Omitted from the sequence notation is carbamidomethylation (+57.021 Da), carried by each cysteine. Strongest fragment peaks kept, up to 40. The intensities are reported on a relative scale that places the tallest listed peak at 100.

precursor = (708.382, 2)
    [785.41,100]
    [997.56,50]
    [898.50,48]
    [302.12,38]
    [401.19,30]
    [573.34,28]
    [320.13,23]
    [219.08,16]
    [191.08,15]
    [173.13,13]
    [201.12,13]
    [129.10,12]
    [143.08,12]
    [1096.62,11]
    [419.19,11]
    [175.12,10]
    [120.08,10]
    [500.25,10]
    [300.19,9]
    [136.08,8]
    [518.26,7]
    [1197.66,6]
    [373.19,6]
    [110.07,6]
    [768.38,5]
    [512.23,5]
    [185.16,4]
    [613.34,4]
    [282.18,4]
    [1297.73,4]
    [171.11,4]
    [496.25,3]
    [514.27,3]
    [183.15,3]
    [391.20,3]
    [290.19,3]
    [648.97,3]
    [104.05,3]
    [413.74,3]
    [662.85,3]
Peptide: SMTVVLPDGEIVR 99%
Calculated monoisotopic mass: 1414.7490 Da
Source protein: Putative glycolate oxidase, subunit GlcD (HMP0721_1530, E6MHP5)
Position in protein: 172-184
Measured neutral mass: 1414.749 Da
Order not shown by the fragments: S1-M2, P7-D8, G9-V12
Peak annotations: y1 at 175.12, y5 at 573.34, y7 at 785.41, y8 at 898.50, y9 at 997.56, b2 at 219.08, b3 at 320.13, b4 at 419.19, b5 at 518.26, b3-H2O at 302.12, b4-H2O at 401.19, b5-H2O at 500.25, b6-H2O at 613.34, a2 at 191.08, int(TV-CO) at 173.13, int(TV) at 201.12, int(TVV-H2O) at 282.18, int(TVV) at 300.19, int(PDGEI) at 512.23, Imm-M at 104.05

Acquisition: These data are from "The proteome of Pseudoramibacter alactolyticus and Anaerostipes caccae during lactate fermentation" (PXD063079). The study covers Anaerostipes caccae and Pseudoramibacter alactolyticus. The sample: material: cells; time: mid-exponential phase. Proteins were subjected to digestion with trypsin. Instrument used: Q Exactive. Fragmentation used: HCD.